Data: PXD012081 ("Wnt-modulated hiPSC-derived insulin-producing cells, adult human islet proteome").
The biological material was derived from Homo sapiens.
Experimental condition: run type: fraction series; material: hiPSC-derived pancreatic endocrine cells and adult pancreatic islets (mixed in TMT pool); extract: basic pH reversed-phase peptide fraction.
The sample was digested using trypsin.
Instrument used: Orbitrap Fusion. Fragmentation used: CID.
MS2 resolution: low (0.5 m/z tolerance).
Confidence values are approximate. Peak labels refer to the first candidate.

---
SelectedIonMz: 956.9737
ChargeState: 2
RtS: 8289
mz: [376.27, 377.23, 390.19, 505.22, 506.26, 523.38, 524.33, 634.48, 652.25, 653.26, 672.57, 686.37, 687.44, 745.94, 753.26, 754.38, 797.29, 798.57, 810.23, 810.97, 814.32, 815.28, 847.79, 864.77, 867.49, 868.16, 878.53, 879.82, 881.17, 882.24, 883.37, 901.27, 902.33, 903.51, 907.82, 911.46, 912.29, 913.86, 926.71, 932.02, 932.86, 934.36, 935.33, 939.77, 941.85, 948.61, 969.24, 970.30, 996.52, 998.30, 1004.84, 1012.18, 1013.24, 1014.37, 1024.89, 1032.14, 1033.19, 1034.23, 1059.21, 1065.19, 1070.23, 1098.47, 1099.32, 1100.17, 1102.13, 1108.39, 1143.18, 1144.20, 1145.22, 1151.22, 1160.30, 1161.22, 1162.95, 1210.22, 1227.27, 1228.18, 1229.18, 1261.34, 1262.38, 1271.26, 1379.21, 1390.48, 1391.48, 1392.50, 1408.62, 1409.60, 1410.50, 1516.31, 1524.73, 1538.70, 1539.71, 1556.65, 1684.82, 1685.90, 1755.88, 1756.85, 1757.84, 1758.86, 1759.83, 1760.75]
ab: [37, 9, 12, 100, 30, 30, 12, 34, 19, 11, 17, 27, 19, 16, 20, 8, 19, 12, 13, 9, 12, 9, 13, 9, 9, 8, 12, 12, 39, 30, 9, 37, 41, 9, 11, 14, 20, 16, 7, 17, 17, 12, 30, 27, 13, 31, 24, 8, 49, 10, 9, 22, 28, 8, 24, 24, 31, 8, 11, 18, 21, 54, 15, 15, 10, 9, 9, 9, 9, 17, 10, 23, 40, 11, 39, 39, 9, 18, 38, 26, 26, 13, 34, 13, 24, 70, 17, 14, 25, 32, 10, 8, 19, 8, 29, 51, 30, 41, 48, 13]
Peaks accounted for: 376.27 is y1, 377.23 is y1 iso1, 390.19 is b1, 505.22 is b2, 506.26 is b2 iso1, 523.38 is y2, 524.33 is y2 iso1, 652.25 is b3, 653.26 is b3 iso1, 686.37 is y3, 753.26 is b4, 754.38 is b4 iso1, 797.29 is y4-NH3, 814.32 is y4, 881.17 is b5, 901.27 is y5, 1012.18 is b6, 1160.30 is y7, 1227.27 is b8, 1390.48 is b9, 1408.62 is y9
Top hit: [+229.1629]-C[+57.0215]DFTQMSQYFK[+229.1629] - secure
Modified residues: a TMT 6/10/11-plex tag on the N-terminus, carbamidomethylation on C1 and a TMT 6/10/11-plex tag on K11
Precursor error: +3.3 ppm
Share of listed intensity explained: 25%
Protein match: DNA topoisomerase 1 (TOP1, P11387)
Location: 300-310
Taxon: Homo sapiens
Order not shown by the fragments: none